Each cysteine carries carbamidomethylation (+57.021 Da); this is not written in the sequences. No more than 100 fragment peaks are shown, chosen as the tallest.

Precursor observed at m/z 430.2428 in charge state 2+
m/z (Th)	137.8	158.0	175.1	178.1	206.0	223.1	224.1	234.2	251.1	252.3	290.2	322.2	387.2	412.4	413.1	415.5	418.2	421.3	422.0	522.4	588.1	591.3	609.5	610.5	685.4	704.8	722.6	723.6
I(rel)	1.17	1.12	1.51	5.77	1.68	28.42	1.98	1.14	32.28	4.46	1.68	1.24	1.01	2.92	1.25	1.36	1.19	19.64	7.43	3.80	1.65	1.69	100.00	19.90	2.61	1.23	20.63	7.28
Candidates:
  HISSLFR, 0.99
Modified residues: none
Chemical formula: C39H62N12O10
Calculated monoisotopic mass: 858.4712 Da
Precursor error: -0.2 ppm
Backbone bonds with an ion: 4 of 6
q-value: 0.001
Protein match: Glucose-6-phosphate 1-dehydrogenase (G6PD, P11413)
Protein positions: 186-192
Protein's organism: Homo sapiens
Fragment annotation:
- a(2), 223.1
- b(2), 251.1
- precursor-H2O++, 421.3
- y(4), 522.4
- y(5), 609.5
- y(5) isotope, 610.5
- b(6), 685.4
- y(6), 722.6
- y(6) isotope, 723.6

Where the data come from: The sample originates from Homo sapiens. The sample: genotype: G6PD site-specific acetyl-lysine K497; extract: in-gel trypsin digest of G6PD band. For digestion, trypsin was used. The instrument in this experiment was LTQ Orbitrap; ions were fragmented by CID. Fragment masses are of low resolution, good to about 0.5 m/z.